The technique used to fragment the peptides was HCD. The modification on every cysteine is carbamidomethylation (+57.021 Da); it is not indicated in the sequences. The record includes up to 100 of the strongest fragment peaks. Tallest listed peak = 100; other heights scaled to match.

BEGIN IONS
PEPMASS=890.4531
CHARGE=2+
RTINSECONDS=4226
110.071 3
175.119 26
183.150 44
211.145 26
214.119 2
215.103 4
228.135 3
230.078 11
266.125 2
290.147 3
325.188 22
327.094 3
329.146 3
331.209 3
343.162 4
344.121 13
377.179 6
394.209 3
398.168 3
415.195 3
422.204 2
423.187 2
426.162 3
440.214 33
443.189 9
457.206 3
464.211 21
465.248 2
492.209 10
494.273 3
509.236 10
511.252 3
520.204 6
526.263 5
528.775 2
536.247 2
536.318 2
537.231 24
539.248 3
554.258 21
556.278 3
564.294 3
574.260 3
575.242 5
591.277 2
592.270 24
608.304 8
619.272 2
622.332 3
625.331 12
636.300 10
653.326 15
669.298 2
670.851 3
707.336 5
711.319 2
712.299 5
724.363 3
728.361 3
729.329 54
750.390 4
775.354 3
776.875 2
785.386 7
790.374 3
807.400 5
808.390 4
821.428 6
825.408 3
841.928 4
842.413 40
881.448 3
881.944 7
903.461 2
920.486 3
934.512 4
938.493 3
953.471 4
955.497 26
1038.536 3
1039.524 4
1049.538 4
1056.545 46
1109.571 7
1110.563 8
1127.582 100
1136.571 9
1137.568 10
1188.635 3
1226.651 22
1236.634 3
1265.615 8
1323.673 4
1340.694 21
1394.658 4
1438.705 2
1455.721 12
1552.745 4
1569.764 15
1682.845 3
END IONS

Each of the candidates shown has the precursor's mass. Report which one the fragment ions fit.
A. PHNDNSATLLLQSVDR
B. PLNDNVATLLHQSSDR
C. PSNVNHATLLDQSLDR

Candidate B. Matching b and y ions: 4 for A, 30 for B and 4 for C.

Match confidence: 99%
Labelled peaks:
110.071  immonium H
175.119  y(1)
183.150  a(2)
211.145  b(2)
214.119  int(NV)
228.135  int(LN)
230.078  int(ND)
266.125  int(HQ)
290.147  y(2)
325.188  b(3)
329.146  int(DNV)
343.162  int(LND)
344.121  int(NDN)
377.179  y(3)
422.204  b(4)-H2O
423.187  b(4)-NH3
440.214  b(4)
443.189  int(NDNV)
457.206  int(LNDN)
464.211  y(4)
526.263  a(5)
528.775  y(9)²⁺
536.247  b(5)-H2O
537.231  b(5)-NH3
554.258  b(5)
564.294  y(10)²⁺
574.260  y(5)-H2O
575.242  y(5)-NH3
592.270  y(5)
625.331  a(6)
636.300  b(6)-NH3
653.326  b(6)
670.851  y(12)²⁺
707.336  b(7)-NH3
711.319  y(6)-H2O
712.299  y(6)-NH3
724.363  b(7)
728.361  y(13)²⁺
729.329  y(6)
776.875  y(14)-NH3²⁺
785.386  y(14)²⁺
807.400  b(8)-H2O
808.390  b(8)-NH3
825.408  b(8)
841.928  y(15)²⁺
842.413  y(7)
881.448  precursor-H2O²⁺
881.944  precursor-NH3²⁺
920.486  b(9)-H2O
938.493  b(9)
955.497  y(8)
1038.536  y(9)-H2O
1039.524  y(9)-NH3
1056.545  y(9)
1109.571  y(10)-H2O
1110.563  y(10)-NH3
1127.582  y(10)
1188.635  b(11)
1226.651  y(11)
1323.673  y(12)-NH3
1340.694  y(12)
1438.705  y(13)-NH3
1455.721  y(13)
1552.745  y(14)-NH3
1569.764  y(14)
1682.845  y(15)